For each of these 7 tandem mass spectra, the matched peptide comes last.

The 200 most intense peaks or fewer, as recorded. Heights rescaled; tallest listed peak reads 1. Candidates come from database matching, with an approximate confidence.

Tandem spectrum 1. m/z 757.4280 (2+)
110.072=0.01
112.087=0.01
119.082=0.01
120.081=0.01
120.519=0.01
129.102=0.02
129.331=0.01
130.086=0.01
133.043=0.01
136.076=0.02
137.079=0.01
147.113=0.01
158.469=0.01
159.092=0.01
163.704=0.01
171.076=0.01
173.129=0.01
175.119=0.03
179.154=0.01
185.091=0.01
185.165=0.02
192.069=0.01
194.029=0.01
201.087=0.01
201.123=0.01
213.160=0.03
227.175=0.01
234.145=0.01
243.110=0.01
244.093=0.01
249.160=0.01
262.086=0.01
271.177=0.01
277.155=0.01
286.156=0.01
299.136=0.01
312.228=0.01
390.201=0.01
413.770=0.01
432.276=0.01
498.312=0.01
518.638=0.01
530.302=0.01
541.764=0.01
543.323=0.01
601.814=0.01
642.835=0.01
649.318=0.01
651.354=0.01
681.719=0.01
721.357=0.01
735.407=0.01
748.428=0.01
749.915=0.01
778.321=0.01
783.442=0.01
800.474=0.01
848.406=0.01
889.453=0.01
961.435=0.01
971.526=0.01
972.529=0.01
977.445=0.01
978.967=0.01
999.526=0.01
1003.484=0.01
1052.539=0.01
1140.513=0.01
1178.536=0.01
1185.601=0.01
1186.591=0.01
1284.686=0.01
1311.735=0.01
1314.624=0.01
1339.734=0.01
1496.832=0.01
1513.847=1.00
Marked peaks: 175.12 y1 +R, 543.32 y5, 800.47 y7 +TR, 601.81 y10^2+ +WSE, 651.35 y11^2+ +V, 213.16 b2 +LV, 312.23 b3 +V, 498.31 b4 +W, 971.53 b8, 1339.73 b12, 271.18 y2-NH3, 783.44 y7-NH3, 999.53 y9-NH3, 1185.60 y10-NH3, 642.84 y11-NH3^2+, 185.17 a2, 1311.74 a12, 748.43 precursor-H2O^2+, 1513.85 precursor, 112.09 immonium R-NH3, 159.09 immonium W
What it could be:
* LVVWSETRPSALR (90%)
Mods: none; Theoretical neutral mass: 1512.8413 Da; Error: +0.1 ppm; Bonds covered: 6 of 12; Measured neutral mass: 1512.841 Da

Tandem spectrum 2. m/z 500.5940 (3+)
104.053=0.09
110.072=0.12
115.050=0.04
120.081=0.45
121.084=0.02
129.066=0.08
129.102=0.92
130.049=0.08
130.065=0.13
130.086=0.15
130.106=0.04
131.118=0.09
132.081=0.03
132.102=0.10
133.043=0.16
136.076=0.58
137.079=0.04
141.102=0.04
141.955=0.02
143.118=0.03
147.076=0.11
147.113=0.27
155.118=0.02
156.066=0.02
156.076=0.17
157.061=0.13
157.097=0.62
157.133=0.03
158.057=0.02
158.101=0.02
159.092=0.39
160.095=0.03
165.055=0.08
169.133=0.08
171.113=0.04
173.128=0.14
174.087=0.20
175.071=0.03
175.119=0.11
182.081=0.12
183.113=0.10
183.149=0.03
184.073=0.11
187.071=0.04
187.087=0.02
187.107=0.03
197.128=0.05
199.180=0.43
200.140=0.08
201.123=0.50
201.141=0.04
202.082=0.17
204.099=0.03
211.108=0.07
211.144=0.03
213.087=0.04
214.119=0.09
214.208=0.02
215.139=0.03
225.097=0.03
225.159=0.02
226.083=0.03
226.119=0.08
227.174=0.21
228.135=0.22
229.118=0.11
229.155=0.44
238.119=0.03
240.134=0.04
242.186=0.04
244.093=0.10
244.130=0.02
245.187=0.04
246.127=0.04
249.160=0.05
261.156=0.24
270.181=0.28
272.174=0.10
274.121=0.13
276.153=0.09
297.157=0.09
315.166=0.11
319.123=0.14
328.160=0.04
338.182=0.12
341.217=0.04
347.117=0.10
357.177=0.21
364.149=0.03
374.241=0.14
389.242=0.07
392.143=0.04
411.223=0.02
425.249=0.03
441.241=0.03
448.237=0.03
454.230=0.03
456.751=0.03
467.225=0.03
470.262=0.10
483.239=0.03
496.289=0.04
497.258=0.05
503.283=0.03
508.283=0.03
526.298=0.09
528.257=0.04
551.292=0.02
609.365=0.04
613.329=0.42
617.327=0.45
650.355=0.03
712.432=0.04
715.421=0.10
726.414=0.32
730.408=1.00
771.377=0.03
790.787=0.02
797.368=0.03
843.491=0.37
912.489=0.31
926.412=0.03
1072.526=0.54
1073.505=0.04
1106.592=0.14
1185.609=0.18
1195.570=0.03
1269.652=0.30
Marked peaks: 147.11 y1 +K, 276.15 y2 +E, 389.24 y3 +L, 526.30 y4 +H, 613.33 y5 +S, 726.41 y6 +L, 912.49 y7 +W, 456.75 y7^2+, 1072.53 y8 +C[Carbamidomethyl], 1185.61 y9 +L, 202.08 b2 +NS, 315.17 b3 +L, 129.10 y1-H2O, 130.09 y1-NH3, 508.28 y4-H2O, 448.24 y7-NH3^2+, 528.26 y8-NH3^2+, 184.07 b2-H2O, 297.16 b3-H2O, 411.22 b4-NH3, 174.09 a2, 338.18 int LSH, 467.23 int SHLE, 110.07 immonium H, 133.04 immonium C(cam), 159.09 immonium W, 160.10 immonium W isotope
What it could be:
* NSLLC[Carbamidomethyl]WLSHLEK (99%)
Mods: carbamidomethylation on C5; Theoretical neutral mass: 1498.7602 Da; Error: -0.0 ppm; Bonds covered: 10 of 11; Measured neutral mass: 1498.760 Da

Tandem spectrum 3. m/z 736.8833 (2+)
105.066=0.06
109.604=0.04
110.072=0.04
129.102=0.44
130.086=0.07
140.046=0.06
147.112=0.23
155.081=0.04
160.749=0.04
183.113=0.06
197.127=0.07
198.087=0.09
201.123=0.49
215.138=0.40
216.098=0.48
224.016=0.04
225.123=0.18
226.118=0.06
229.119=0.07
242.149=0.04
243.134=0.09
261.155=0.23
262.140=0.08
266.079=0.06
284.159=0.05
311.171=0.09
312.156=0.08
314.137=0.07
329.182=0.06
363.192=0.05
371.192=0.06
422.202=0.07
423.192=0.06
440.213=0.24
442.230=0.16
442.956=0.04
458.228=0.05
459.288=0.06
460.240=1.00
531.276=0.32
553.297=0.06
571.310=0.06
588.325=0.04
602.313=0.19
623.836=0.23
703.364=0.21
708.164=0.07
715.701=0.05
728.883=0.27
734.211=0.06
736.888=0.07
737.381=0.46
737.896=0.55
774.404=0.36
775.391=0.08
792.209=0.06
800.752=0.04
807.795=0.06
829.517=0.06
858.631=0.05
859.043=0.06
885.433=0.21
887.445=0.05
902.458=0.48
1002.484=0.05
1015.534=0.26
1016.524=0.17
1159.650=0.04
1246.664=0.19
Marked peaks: 147.11 y1 +K, 262.14 y2 +D, 363.19 y3 +T, 460.24 y4 +P, 531.28 y5 +A, 602.31 y6 +A, 703.36 y7 +T, 774.40 y8 +A, 902.46 y9 +Q, 1015.53 y10 +L, 243.13 b2 +EL, 458.23 b4 +SQ, 571.31 b5 +L, 129.10 y1-H2O, 130.09 y1-NH3, 442.23 y4-H2O, 885.43 y9-NH3, 225.12 b2-H2O, 312.16 b3-H2O, 440.21 b4-H2O, 553.30 b5-H2O, 215.14 a2, 736.89 precursor^2+, 183.11 int LS-H2O, 198.09 int SQ-H2O, 201.12 int LS, 216.10 int SQ, 242.15 int QL, 311.17 int LSQ-H2O, 314.14 int PTD, 329.18 int LSQ
What it could be:
* ELSQLQATAAPTDK (99%)
Mods: none; Theoretical neutral mass: 1471.7518 Da; Error: +0.1 ppm; Bonds covered: 11 of 13; Measured neutral mass: 1471.752 Da

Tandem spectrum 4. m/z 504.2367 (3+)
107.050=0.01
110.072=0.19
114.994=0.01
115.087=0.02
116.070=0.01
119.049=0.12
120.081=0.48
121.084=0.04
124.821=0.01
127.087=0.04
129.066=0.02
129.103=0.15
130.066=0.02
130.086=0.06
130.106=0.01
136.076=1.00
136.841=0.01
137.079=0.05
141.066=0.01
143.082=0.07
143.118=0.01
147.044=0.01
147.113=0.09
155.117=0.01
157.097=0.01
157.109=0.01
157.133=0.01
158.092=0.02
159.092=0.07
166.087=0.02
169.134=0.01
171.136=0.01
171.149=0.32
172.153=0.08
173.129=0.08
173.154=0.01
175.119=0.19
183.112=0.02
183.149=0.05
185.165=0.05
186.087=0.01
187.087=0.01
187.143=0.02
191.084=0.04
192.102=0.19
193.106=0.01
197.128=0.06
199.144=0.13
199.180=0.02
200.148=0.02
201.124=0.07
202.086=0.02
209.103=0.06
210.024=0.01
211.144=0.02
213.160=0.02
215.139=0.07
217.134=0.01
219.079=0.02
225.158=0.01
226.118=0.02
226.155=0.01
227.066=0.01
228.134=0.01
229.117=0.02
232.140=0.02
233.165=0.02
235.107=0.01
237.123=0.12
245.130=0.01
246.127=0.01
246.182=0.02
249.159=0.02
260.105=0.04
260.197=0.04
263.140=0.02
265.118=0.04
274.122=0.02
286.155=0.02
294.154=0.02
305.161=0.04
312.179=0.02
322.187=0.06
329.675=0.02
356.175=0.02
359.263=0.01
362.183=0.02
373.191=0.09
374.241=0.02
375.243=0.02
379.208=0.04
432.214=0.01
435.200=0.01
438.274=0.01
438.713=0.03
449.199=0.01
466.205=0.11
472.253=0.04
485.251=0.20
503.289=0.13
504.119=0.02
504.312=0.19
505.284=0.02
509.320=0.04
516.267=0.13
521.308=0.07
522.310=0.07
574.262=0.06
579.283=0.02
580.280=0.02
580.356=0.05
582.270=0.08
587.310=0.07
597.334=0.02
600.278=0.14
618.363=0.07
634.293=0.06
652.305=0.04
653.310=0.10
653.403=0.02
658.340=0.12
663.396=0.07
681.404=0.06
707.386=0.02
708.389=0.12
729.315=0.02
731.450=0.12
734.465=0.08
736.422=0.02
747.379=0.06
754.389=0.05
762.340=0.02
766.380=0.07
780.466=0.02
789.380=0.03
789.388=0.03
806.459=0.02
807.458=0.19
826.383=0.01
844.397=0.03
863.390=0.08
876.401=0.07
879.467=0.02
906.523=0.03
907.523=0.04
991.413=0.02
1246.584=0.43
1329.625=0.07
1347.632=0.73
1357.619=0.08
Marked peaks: 175.12 y1 +R, 322.19 y2 +F, 485.25 y3 +Y, 600.28 y4 +D, 729.32 y5 +E, 991.41 y7 +DF, 574.26 y8^2+ +R, 1246.58 y9 +V, 1347.63 y10 +T, 265.12 b2 +YT, 157.11 y1-H2O, 158.09 y1-NH3, 305.16 y2-NH3, 582.27 y4-H2O, 1329.63 y10-H2O, 237.12 a2, 173.13 int TV-CO, 183.11 int TV-H2O, 201.12 int TV, 472.25 int TVRD, 120.08 immonium F, 136.08 immonium Y, 121.08 immonium F isotope, 137.08 immonium Y isotope
What it could be:
* YTVRDFEDYFR (99%)
Mods: none; Theoretical neutral mass: 1509.6888 Da; Error: -0.4 ppm; Bonds covered: 9 of 10; Measured neutral mass: 1509.688 Da

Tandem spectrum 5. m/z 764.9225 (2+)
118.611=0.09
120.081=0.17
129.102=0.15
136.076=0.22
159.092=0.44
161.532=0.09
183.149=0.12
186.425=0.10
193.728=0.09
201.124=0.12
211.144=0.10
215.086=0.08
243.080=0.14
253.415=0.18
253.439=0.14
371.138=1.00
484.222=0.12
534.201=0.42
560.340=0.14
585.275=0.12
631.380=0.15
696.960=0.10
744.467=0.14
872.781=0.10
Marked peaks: 560.34 y6, 631.38 y7 +A, 744.47 y8 +I, 484.22 b4, 585.28 b5 +T, 129.10 y1-H2O, 201.12 y2-NH3, 159.09 immonium W
What it could be:
* [Gln->pyro-Glu]-QSVWTSLIAASIAAK (90%)
Mods: cyclisation to pyroglutamate on the N-terminus; Theoretical neutral mass: 1527.8297 Da; Error: +0.5 ppm; Bonds covered: 5 of 14; Measured neutral mass: 1527.830 Da

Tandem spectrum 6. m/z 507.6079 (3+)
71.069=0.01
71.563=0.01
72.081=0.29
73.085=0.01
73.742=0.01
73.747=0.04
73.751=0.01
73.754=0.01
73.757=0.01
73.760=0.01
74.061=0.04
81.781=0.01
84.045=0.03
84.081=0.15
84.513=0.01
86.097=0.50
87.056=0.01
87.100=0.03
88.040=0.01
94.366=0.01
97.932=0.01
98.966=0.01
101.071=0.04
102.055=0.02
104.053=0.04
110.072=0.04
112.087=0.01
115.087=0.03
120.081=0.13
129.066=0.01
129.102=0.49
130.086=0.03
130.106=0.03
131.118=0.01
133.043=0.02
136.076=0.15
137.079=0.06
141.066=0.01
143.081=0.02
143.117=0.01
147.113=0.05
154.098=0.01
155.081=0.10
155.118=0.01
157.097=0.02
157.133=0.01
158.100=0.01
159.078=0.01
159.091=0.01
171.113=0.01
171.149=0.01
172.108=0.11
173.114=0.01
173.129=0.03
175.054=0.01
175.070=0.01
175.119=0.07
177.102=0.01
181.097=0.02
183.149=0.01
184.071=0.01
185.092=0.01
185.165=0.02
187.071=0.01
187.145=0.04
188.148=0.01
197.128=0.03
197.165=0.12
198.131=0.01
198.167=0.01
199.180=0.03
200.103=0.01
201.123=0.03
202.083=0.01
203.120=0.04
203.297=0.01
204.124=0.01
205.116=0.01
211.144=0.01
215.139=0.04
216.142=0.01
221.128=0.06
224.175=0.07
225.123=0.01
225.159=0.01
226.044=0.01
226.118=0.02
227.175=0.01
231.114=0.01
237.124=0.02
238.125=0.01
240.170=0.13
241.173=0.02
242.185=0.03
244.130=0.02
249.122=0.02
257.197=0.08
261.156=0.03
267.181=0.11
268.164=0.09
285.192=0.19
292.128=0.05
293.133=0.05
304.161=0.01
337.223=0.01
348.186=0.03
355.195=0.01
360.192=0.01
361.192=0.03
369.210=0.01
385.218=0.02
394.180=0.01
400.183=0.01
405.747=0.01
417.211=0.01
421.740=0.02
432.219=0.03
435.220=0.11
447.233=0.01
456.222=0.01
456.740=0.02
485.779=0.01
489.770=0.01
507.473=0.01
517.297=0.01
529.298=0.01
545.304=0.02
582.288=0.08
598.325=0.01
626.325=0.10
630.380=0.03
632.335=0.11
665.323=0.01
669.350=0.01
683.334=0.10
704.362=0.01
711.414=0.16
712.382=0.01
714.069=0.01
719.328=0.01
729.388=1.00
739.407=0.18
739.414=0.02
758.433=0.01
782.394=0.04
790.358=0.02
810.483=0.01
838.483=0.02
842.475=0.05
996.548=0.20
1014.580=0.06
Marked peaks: 147.11 y1 +K, 74.06 y1^2+, 261.16 y2 +N, 348.19 y3 +S, 435.22 y4 +S, 582.29 y5 +F, 683.33 y6 +T, 782.39 y7 +V, 704.36 y13^2+, 385.22 b3 +IDR, 626.33 b6 +PSG, 739.41 b7 +I, 838.48 b8 +V, 129.10 y1-H2O, 130.09 y1-NH3, 244.13 y2-NH3, 417.21 y4-H2O, 665.32 y6-H2O, 201.12 a2, 598.33 a6, 711.41 a7, 810.48 a8, 355.20 int PSGI, 456.22 int DRPS, 72.08 immonium V, 84.08 immonium K-NH3, 86.10 immonium L/I, 87.06 immonium N, 88.04 immonium D, 112.09 immonium R-NH3, 120.08 immonium F, 73.09 immonium V isotope, 87.10 immonium L/I isotope, 130.11 y1-H2O isotope
What it could be:
* IDRPSGIVTFSSNK (99%)
Mods: none; Theoretical neutral mass: 1519.7995 Da; Error: +1.6 ppm; Bonds covered: 10 of 13; Measured neutral mass: 1519.802 Da

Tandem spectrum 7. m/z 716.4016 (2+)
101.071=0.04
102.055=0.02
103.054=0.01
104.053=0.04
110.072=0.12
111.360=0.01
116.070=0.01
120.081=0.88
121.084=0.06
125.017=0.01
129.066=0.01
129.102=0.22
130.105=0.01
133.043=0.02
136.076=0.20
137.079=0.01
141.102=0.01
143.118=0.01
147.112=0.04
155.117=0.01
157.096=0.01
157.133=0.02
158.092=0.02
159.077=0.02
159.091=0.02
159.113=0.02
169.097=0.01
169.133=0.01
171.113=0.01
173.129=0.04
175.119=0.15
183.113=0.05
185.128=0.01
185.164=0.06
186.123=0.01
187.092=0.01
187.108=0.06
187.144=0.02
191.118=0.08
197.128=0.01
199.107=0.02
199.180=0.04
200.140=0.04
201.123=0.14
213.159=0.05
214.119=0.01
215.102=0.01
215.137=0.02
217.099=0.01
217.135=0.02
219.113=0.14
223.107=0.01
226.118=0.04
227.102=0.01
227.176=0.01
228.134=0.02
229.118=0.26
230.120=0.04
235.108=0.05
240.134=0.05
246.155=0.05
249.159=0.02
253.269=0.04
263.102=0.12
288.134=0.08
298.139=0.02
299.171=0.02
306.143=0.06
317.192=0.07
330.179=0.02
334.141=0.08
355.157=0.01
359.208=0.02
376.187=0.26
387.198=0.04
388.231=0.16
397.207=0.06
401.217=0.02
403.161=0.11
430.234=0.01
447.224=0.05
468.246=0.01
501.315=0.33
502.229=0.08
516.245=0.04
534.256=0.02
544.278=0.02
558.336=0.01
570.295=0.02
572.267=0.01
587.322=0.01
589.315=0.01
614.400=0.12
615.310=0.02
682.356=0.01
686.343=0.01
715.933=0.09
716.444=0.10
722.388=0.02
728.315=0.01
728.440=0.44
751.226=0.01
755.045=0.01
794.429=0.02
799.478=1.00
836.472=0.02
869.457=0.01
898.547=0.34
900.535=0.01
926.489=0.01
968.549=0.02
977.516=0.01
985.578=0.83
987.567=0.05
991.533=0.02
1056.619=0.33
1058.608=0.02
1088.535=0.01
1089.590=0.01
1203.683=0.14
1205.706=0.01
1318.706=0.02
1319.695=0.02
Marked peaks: 175.12 y1 +R, 246.16 y2 +A, 317.19 y3 +A, 388.23 y4 +A, 501.32 y5 +I, 614.40 y6 +I, 728.44 y7 +N, 799.48 y8 +A, 898.55 y9 +V, 985.58 y10 +S, 1056.62 y11 +A, 1203.68 y12 +F, 1318.71 y13 +D, 229.12 b2 +ID, 376.19 b3 +F, 447.22 b4 +A, 534.26 b5 +S, 158.09 y1-NH3, 968.55 y10-NH3, 516.25 b5-H2O, 615.31 b6-H2O, 201.12 a2, 143.12 int VA-CO, 157.13 int IA-CO, 159.08 int AS, 159.11 int SV-CO, 169.10 int SV-H2O, 171.11 int VA, 185.13 int IA, 187.11 int SV, 191.12 int FA-CO, 199.18 int II-CO, 200.14 int NI-CO, 214.12 int AAA, 219.11 int FA, 227.18 int II, 228.13 int NI, 235.11 int DF-CO, 263.10 int DF, 288.13 int FAS-H2O, 299.17 int ANI, 306.14 int FAS, 334.14 int DFA, 120.08 immonium F, 121.08 immonium F isotope, 230.12 b2 isotope
What it could be:
* IDFASVANIIAAAR (99%)
Mods: none; Theoretical neutral mass: 1430.7882 Da; Error: +0.3 ppm; Bonds covered: 13 of 13; Measured neutral mass: 1430.789 Da

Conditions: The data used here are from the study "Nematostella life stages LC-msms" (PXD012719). Derived from Nematostella vectensis. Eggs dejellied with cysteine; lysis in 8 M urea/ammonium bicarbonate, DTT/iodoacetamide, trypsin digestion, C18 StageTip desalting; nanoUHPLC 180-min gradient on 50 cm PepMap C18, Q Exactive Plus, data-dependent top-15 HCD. Cleaved with trypsin. Peaks come from MaxQuant's processed lists, in which most multiply charged fragments are given as 1+.